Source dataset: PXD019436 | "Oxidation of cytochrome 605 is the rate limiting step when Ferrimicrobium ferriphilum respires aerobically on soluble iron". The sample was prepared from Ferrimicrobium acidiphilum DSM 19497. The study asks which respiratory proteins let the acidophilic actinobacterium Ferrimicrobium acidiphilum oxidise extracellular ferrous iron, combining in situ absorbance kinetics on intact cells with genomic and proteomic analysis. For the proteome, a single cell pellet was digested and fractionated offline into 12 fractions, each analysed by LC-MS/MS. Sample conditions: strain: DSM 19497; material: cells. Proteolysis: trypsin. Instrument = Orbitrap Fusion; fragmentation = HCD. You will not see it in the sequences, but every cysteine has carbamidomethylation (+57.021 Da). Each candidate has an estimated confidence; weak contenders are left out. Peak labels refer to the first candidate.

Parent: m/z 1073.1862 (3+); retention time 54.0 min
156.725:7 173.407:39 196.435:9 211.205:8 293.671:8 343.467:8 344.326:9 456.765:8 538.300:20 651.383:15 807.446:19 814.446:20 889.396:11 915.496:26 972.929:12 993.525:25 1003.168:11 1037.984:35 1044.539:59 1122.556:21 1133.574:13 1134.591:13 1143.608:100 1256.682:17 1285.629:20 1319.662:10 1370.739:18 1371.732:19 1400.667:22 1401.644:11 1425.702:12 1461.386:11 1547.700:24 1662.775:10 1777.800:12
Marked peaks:
y(4)+: 538.300
y(5)+: 651.383
b(7)+: 807.446
y(6)+: 814.446
y(7)+: 915.496
b(17)-NH3++: 972.929
b(8)+: 993.525
b(18)++: 1037.984
y(8)+: 1044.539
b(9)+: 1122.556
y(9)+: 1143.608
y(10)+: 1256.682
b(10)+: 1285.629
y(11)+: 1370.739
y(11)+ isotope: 1371.732
b(11)+: 1400.667
b(12)+: 1547.700
Putative IDs:
- TQILDHVWEYDFGGDANIVETYISYLR (prob. 99%)
Modifications: none
Elemental formula: C148H213N35O46
Precursor error: -1.1 ppm
Explained intensity: 69%
Protein's organism: Ferrimicrobium acidiphilum
Precursor neutral mass: 3216.537 Da
Order taken from the database: T1-V7, G13-A16, S24-R27